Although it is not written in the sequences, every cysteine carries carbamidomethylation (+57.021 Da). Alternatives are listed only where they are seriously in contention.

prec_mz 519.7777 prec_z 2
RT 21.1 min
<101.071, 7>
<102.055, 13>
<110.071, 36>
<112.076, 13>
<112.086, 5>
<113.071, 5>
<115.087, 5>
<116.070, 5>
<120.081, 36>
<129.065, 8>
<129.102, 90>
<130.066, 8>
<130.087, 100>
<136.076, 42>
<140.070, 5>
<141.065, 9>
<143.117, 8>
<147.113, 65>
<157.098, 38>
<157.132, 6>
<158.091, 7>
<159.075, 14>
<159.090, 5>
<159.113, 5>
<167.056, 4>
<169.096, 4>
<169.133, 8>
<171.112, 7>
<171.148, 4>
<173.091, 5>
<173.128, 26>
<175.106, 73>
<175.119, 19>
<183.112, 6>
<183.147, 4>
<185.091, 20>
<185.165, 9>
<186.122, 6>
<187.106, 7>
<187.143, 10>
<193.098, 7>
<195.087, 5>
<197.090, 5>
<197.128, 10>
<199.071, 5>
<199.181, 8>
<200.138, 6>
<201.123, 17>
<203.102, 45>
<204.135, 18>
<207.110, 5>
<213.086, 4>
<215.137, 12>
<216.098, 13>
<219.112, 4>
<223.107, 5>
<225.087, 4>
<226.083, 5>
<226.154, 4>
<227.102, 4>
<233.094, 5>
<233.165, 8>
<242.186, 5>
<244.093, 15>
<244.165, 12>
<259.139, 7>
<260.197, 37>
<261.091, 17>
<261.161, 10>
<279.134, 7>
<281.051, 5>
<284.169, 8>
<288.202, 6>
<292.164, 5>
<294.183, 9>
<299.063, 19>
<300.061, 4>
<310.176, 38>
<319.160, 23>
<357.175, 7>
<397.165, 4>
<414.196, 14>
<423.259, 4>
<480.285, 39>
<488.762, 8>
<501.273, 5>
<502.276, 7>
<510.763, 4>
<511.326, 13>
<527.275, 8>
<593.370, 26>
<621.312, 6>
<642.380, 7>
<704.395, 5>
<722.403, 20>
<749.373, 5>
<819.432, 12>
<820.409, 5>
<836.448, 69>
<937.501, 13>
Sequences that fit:
  TTNELGLYK - very high, 99%
Modified residues: none; Molecular formula: C46H75N11O16; Calculated monoisotopic mass: 1037.5393 Da; Share of listed intensity explained: 48%; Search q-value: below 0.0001; Source protein: (thale cress) hypothetical protein (At5g41050, A0A178UR30); Location: 85-93; Taxon: Arabidopsis thaliana; Measured neutral mass: 1037.541 Da; Order taken from the database: none
Peaks accounted for: imm E = 102.055, y1-H2O = 129.102, y1-NH3 = 130.087, imm Y = 136.076, y1 = 147.113, a2 = 175.106, b2-H2O = 185.091, b2 = 203.102, y2-H2O = 292.164, y2 = 310.176, int NEL = 357.175, int NELG = 414.196, y3 = 423.259, y4 = 480.285, parent-H2O²⁺ = 510.763, y5 = 593.370, y6-H2O = 704.395, y6 = 722.403, y7-NH3 = 819.432, y7 = 836.448, y8 = 937.501

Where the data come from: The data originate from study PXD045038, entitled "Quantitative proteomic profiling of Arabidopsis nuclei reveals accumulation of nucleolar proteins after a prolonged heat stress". The biological source of the sample is Arabidopsis thaliana. Sample conditions: strain: Col-0; material: seedling nuclei; time: 15-day-old seedlings; medium: MS medium with 1% sucrose; extract: nuclear protein extract. Digestion enzyme: trypsin. The mass spectrometer was Q Exactive Plus.